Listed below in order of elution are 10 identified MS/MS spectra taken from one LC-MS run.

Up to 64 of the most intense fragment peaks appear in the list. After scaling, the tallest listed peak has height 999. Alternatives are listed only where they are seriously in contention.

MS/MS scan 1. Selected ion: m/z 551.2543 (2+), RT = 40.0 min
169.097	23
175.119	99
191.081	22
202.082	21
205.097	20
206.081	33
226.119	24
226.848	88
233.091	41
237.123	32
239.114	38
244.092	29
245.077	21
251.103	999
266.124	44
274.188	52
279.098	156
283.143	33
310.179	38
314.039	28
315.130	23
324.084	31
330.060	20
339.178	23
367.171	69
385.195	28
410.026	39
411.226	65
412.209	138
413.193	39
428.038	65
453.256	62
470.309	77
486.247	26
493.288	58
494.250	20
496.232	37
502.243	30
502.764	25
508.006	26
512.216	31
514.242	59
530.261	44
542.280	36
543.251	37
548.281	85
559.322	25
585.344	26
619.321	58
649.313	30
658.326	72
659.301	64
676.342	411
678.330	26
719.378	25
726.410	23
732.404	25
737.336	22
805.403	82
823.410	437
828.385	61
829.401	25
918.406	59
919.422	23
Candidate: DYFGAHTYK
P(correct): 0.99
Also possible: none in contention
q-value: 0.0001; Protein: 6-phosphogluconate dehydrogenase, decarboxylating (gnd, P00350); Position in protein: 446-454; Protein's organism: Escherichia coli
Interpreted peaks:
a2: 251.103
y7: 823.410
y6: 676.342
b2: 279.098
y7 2+: 412.209
y4: 548.281
y7-H2O: 805.403
y6-H2O: 658.326
internal GAHT: 367.171
y3: 411.226
y5: 619.321
internal GAH: 266.124
internal FGAH: 413.193
y2: 310.179
internal HT: 239.114
internal FG: 205.097

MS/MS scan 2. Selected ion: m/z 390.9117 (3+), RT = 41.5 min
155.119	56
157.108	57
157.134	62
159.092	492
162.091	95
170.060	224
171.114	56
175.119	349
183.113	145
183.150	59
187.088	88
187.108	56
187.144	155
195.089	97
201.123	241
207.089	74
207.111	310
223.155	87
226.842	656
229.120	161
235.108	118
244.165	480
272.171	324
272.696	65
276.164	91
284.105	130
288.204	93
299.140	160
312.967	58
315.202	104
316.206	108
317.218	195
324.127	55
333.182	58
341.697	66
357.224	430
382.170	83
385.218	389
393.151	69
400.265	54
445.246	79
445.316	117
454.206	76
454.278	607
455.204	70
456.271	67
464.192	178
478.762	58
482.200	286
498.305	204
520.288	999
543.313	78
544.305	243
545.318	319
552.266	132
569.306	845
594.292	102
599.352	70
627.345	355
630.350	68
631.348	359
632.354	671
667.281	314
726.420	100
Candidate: RVEIEVKGIK
P(correct): 0.90
Also possible: none in contention
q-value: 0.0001; Protein: Outer membrane protein A (ompA, P0A911); Position in protein: 329-338; Protein's organism: Escherichia coli
Interpreted peaks:
a3: 357.224
b3: 385.218
b5: 627.345
b4: 498.305
y3: 317.218
y4: 445.316
b6: 726.420
a5: 599.352
b8 2+: 456.271
y5 2+: 272.696

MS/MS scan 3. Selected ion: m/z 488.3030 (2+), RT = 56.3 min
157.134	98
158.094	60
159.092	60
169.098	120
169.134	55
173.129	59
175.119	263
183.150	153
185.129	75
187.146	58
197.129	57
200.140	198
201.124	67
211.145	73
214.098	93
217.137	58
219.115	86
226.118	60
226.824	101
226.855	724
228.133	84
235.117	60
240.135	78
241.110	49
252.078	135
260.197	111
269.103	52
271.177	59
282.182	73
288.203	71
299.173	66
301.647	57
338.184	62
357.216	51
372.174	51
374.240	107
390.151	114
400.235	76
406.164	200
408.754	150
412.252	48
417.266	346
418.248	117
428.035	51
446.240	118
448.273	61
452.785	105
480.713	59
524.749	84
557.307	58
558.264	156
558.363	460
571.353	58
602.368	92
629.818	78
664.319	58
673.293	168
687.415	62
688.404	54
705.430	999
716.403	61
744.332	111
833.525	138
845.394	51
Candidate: AAKFAINLK
P(correct): 0.99
Also possible: none in contention
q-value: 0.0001; Protein: Trigger factor (tig, P0A851); Position in protein: 230-238; Protein's organism: Escherichia coli
Interpreted peaks:
y6: 705.430
y5: 558.363
y7 2+: 417.266
y7-NH3 2+: 408.754
y7: 833.525
internal FAIN: 446.240
b4: 418.248
y2: 260.197
y3: 374.240
y8 2+: 452.785
b6: 602.368
b4-H2O: 400.235
internal AIN: 299.173
b7: 716.403
b3: 271.177
y6-NH3: 688.404
y3-NH3: 357.216

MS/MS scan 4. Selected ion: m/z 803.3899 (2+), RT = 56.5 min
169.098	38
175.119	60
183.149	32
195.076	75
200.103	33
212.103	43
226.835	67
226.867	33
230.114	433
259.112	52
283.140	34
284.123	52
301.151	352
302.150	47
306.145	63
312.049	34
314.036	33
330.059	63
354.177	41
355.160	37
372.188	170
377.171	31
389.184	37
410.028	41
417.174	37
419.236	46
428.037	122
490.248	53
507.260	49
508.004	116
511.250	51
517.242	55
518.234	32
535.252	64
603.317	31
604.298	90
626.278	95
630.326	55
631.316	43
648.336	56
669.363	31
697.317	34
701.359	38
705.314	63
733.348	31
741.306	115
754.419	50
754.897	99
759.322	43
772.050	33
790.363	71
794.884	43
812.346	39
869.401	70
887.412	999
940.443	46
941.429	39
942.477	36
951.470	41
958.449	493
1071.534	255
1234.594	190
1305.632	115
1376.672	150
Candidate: TQAAYLAPGENLDDK
P(correct): 0.99
Also possible: none in contention
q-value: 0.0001
Interpreted peaks:
y8: 887.412
y9: 958.449
b2: 230.114
b3: 301.151
y10: 1071.534
y11: 1234.594
b4: 372.188
y13: 1376.672
y12: 1305.632
internal PGENLD: 626.278
y5: 604.298
y7: 790.363
y8-H2O: 869.401
b5: 535.252
internal AAY: 306.145
b6: 648.336
b5-H2O: 517.242
b6-H2O: 630.326
y4: 490.248
b3-NH3: 284.123
internal PGENL: 511.250
a5: 507.260
y9-H2O: 940.443
b6-NH3: 631.316
b2-H2O: 212.103
p-NH3 2+: 794.884
b4-H2O: 354.177
y9-NH3: 941.429
b7-H2O: 701.359
internal AP: 169.098
b4-NH3: 355.160
b3-H2O: 283.140
internal QA: 200.103
y3: 377.171

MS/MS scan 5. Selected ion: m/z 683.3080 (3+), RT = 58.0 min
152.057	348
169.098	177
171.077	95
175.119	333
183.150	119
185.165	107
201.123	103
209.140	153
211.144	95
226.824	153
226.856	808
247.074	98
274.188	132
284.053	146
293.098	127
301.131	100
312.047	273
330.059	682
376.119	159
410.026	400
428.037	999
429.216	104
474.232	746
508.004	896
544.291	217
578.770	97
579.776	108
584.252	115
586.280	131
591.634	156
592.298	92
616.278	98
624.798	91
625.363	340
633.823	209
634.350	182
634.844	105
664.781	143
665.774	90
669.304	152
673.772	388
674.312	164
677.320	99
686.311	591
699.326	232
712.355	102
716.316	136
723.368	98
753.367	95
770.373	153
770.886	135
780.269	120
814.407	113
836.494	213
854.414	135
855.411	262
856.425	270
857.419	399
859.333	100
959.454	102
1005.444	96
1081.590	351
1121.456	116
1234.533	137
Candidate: MDEFKPEDELKPDPSDR
P(correct): 0.90
Also possible: none in contention
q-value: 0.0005; Protein: Cell division protein DamX (damX, Q8X826); Position in protein: 1-17; Protein's organism: Escherichia coli
Interpreted peaks:
y4: 474.232
y6: 686.311
y1: 175.119
y12 2+: 699.326
b3: 376.119
b10: 1234.533
y10 2+: 586.280
b9: 1121.456
y7: 814.407
p-H2O 3+: 677.320
b2: 247.074

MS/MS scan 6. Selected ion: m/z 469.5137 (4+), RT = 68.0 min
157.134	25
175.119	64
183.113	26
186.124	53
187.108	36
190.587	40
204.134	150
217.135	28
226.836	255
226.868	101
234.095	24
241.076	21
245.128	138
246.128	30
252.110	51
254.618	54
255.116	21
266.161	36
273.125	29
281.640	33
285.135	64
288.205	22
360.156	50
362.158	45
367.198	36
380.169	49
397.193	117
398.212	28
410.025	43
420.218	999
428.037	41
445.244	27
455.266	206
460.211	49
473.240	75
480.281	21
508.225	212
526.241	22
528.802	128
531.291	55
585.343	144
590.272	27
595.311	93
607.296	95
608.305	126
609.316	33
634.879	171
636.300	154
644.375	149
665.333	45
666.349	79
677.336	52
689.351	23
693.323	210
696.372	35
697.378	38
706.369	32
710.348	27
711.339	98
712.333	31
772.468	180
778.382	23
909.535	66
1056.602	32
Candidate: HNQQVVLFHKLENLR
P(correct): 0.99
Also possible: none in contention
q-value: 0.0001; Protein: Dual-action ribosomal maturation protein DarP (darP, P0A8X1); Position in protein: 108-122; Protein's organism: Escherichia coli
Interpreted peaks:
b4: 508.225
y7 2+: 455.266
y6: 772.468
y10 2+: 634.879
y5: 644.375
y9 2+: 585.343
y8 2+: 528.802
b5: 607.296
y7: 909.535
y1: 175.119
y4: 531.291
b4 2+: 254.618
b2: 252.110
b3: 380.169
b3-H2O: 362.158
b3 2+: 190.587
y8: 1056.602
b6: 706.369
b5-NH3: 590.272
b2-H2O: 234.095
y2: 288.205

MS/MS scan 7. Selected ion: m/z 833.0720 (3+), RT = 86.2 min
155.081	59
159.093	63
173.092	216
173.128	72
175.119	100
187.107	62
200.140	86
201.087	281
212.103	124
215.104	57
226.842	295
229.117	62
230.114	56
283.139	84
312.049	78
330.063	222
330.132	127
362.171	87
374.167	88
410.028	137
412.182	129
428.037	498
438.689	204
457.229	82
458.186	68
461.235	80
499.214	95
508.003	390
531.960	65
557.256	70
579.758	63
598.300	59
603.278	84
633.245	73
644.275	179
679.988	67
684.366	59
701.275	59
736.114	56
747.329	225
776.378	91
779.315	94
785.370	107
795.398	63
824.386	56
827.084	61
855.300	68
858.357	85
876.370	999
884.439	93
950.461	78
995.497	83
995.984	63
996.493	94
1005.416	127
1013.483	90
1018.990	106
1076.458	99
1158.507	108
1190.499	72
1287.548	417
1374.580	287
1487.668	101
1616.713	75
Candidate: DVFVHFSAIQNDGYKSLDEGQK
P(correct): 0.90
Also possible: none in contention
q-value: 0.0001; Protein: Cold shock protein CspA (cspA, P0A9Y1); Position in protein: 29-50; Protein's organism: Escherichia coli
Interpreted peaks:
b18 2+: 1018.990
y7: 776.378
b3: 362.171
b4: 461.235
y17 2+: 950.461
a2: 187.107
b5: 598.300
b2: 215.104

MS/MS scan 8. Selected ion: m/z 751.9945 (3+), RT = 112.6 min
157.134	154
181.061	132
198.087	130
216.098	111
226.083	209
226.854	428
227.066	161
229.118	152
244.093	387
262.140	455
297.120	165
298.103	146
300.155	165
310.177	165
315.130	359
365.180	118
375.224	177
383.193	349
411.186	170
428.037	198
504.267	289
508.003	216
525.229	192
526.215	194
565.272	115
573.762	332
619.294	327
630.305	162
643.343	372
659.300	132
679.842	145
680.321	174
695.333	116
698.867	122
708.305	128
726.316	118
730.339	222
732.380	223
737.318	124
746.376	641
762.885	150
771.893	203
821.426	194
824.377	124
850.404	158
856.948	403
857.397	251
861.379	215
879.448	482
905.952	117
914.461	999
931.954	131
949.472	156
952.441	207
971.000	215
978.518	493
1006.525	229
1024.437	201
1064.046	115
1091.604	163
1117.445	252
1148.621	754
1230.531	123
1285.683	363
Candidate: HNPEFTMMELYMAYADYK
P(correct): 0.90
Also possible: none in contention
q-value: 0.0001; Protein: Lysine--tRNA ligase (lysS, Q8XD57); Position in protein: 271-288; Protein's organism: Escherichia coli
Interpreted peaks:
b9: 1117.445
y6: 730.339
y7: 861.379
y8: 1024.437
y2: 310.177
y5: 659.300
b6-H2O: 708.305
b10: 1230.531
b6: 726.316
Likely co-fragmented peptide: QDAIDAVEQHGIVFIDEIDK [z=3] - b2 244.093, y2 262.140, b3 315.130, y3 375.224, y4 504.267, y5 619.294, y6 732.380, y7 879.448, y8 978.518, y10 1148.621, y11 1285.683

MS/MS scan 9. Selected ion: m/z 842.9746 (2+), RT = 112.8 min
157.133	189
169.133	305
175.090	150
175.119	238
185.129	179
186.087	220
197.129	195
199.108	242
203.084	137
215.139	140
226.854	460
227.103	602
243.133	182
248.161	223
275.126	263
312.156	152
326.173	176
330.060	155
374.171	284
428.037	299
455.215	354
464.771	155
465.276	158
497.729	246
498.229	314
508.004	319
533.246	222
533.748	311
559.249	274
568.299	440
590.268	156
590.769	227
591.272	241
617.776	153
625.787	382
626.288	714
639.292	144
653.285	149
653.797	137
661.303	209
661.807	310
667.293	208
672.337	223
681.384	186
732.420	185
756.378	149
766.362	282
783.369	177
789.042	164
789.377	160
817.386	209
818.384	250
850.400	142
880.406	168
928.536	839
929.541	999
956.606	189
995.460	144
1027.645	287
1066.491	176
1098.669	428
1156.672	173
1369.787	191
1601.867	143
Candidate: AMLGDVAAQVLLLQSR
P(correct): 0.90
Also possible: none in contention
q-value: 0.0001; Protein: Biopolymer transport protein ExbB (exbB, P0ABU8); Position in protein: 207-222; Protein's organism: Escherichia coli
Interpreted peaks:
y10: 1098.669
y9: 1027.645
y1: 175.119
y13: 1369.787
y8: 956.606
a2: 175.090
b2: 203.084
Likely co-fragmented peptide: HHQTYVNNANAALESLPEFANLPVEELITK [z=4] - y2 248.161, b2 275.126, b5 667.293, y6 732.420, b7 880.406, y8 928.536

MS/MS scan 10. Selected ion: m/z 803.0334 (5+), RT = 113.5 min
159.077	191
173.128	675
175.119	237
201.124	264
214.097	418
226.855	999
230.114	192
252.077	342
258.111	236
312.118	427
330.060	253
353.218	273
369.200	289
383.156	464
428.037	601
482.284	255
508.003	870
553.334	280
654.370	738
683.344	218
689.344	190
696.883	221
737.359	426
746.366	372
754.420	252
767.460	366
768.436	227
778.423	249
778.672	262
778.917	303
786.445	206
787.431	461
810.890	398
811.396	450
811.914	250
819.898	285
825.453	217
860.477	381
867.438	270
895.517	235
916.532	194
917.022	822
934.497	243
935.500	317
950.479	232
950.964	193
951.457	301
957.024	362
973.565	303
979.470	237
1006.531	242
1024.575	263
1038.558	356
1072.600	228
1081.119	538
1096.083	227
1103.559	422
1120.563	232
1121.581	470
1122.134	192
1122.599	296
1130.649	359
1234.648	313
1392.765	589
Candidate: QEAALGAGAAHSEALNFIVNTILAQKPELSAQLTAIGHR
P(correct): 0.90
Also possible: none in contention
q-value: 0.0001; Protein: Acetate kinase (ackA, P0A6A5); Position in protein: 53-91; Protein's organism: Escherichia coli
Interpreted peaks:
y17 2+: 917.022
y6: 654.370
internal LS-CO: 173.128
y13: 1392.765
y20 2+: 1081.119
b4-NH3: 383.156
b17-NH3 2+: 811.396
b3-NH3: 312.118
b16-H2O 2+: 737.359
b17-H2O 2+: 810.890
y16 2+: 860.477
b16 2+: 746.366
y7: 767.460
y21 2+: 1130.649
y18 2+: 973.565
y3: 369.200
b17 2+: 819.898
b18-H2O 2+: 867.438
internal LS: 201.124
y4: 482.284
y1: 175.119
b2: 258.111
y8: 895.517
y20-NH3 2+: 1072.600
y13 2+: 696.883
y25 3+: 916.532
a2: 230.114
y21-NH3 2+: 1122.134
internal SA: 159.077
b15 2+: 689.344

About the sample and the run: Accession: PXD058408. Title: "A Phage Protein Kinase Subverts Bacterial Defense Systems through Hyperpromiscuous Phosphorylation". Taxon: Escherichia coli. Recorded for this sample: material: cells. Protease used: trypsin. Fragment ions were generated by HCD.